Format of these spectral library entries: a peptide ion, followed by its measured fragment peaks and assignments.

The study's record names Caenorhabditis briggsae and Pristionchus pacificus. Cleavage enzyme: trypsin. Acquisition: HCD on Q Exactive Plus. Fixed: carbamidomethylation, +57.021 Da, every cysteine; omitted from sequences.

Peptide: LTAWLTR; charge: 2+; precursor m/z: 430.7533
67.502: 6% / 67.506: 3% / 70.066: 4% / 71.820: 2% / 72.082: 14% / 74.061: 2% [T immonium]
86.097: 100% [L/I immonium] / 96.469: 2% / 120.081: 2% / 123.117: 3% / 125.107: 3% / 129.102: 1%
130.065: 4% / 142.123: 9% / 145.097: 2% [int TA-CO] / 147.113: 2% / 152.107: 4% / 155.082: 4% [int TA-H2O]
159.092: 4% [W immonium] / 169.133: 3% / 173.092: 3% [int TA] / 175.119: 6% [y(1)] / 185.165: 44% / 187.144: 25% [a(2)]
197.092: 3% / 197.129: 13% [b(2)-H2O] / 213.160: 11% / 215.104: 6% / 215.139: 13% [b(2)] / 216.123: 19%
219.919: 2% / 220.926: 5% / 225.087: 4% / 230.129: 2% [int AW-CO] / 234.145: 3% / 243.097: 5%
258.124: 3% [int AW] / 262.152: 2% / 268.166: 6% [b(3)-H2O] / 270.181: 1% / 276.167: 4% [y(2)] / 279.656: 2% [y(4)-NH3++]
288.169: 2% [y(4)++] / 295.917: 2% / 296.178: 2% / 302.150: 4% / 310.177: 1% / 312.901: 5%
347.229: 3% / 360.031: 3% / 361.029: 2% / 375.236: 4% / 387.240: 3% / 389.251: 11% [y(3)]
415.236: 2% / 502.267: 1% / 506.276: 8% / 575.331: 15% [y(4)] / 591.352: 2% / 619.360: 8%
646.367: 37% [y(5)] / 648.372: 29% / 747.420: 18% [y(6)] / 757.396: 3%
Assignment confidence: confident, 99%

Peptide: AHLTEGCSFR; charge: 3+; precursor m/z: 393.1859
84.045: 15% [E-H2O immonium] / 84.081: 11% / 86.097: 64% [L/I immonium] / 88.022: 8% / 101.071: 4% / 102.056: 25% [E immonium]
110.072: 8% [H immonium] / 116.017: 35% / 120.081: 56% [F immonium] / 127.051: 4% / 129.066: 7% / 129.103: 15%
130.050: 12% / 130.087: 6% / 133.043: 36% [C(cam) immonium] / 136.076: 16% / 147.113: 16% / 155.118: 4%
158.093: 6% [y(1)-NH3] / 175.119: 32% [y(1)] / 176.107: 4% / 181.109: 4% [a(2)] / 185.165: 6% / 187.144: 3%
192.077: 6% / 198.124: 4% / 199.180: 4% / 205.114: 7% [y(3)++] / 207.113: 8% [int SF-CO] / 209.103: 36% [b(2)]
221.128: 11% / 230.619: 7% / 233.165: 11% / 234.146: 9% / 235.108: 3% [int SF] / 249.124: 9%
261.159: 5% / 267.636: 4% [b(5)-H2O++] / 282.151: 5% / 285.129: 10% [y(4)++] / 287.144: 4% / 289.170: 6%
296.149: 6% [b(6)-H2O++] / 298.176: 25% / 305.159: 6% / 317.149: 4% / 322.188: 45% [b(3)] / 347.229: 18%
391.208: 4% [y(3)-H2O] / 405.225: 13% [b(4)-H2O] / 409.219: 100% [y(3)] / 423.235: 16% [b(4)] / 448.277: 16% / 458.256: 4%
460.231: 7% / 517.255: 4% / 534.268: 5% [b(5)-H2O] / 552.290: 7% / 569.250: 17% [y(4)] / 591.292: 6% [b(6)-H2O]
608.317: 5% / 609.302: 9% [b(6)] / 613.309: 5% / 626.264: 11%
Assignment confidence: confident, 99%